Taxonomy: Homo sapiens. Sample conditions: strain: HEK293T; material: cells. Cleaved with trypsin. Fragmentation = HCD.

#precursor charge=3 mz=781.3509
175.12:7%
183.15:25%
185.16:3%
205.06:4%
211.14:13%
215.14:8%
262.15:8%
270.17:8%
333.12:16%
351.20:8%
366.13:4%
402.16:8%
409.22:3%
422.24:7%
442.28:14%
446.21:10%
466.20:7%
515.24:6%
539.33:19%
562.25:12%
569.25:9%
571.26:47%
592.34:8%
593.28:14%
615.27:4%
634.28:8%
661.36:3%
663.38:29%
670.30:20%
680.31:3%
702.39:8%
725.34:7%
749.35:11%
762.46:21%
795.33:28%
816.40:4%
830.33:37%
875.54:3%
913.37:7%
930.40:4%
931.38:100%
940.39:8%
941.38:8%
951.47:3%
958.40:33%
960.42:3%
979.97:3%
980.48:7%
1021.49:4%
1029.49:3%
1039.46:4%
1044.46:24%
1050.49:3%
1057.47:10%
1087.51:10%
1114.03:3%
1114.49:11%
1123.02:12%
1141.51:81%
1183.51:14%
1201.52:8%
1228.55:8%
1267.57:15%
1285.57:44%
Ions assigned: y1 = 175.12; y2 = 262.15; y3 = 409.22; y4 = 569.25; y5 = 670.30; y6 = 830.33; y7 = 931.38; y7^2+ = 466.20; y8 = 1044.46; y9 = 1141.51; y9^2+ = 571.26; y10 = 1228.55; y11 = 1285.57; b2 = 205.06; b3 = 333.12; b4 = 446.21; b5 = 593.28; b6 = 680.31; b7 = 795.33; b8 = 958.40; b9 = 1057.47; b10 = 1114.49; b11 = 1201.52; y7-H2O = 913.37; y9-H2O^2+ = 562.25; y11-H2O^2+ = 634.28; b8-H2O = 940.39; b8-NH3 = 941.38; b9-H2O = 1039.46; b10-CH4SO = 1050.49; b11-H2O = 1183.51; a8 = 930.40; internal PI-CO = 183.15; internal PI = 211.14; internal IT = 215.14; internal SDY = 366.13
Ranked matches:
1. M(+15.99)GQLFSDYVGSPITC(+57.02)TC(+57.02)FSR, probability 0.99
Monoisotopic mass: 2341.0177 Da | Explained intensity: 74% | Residues the ladder does not order: M1-G2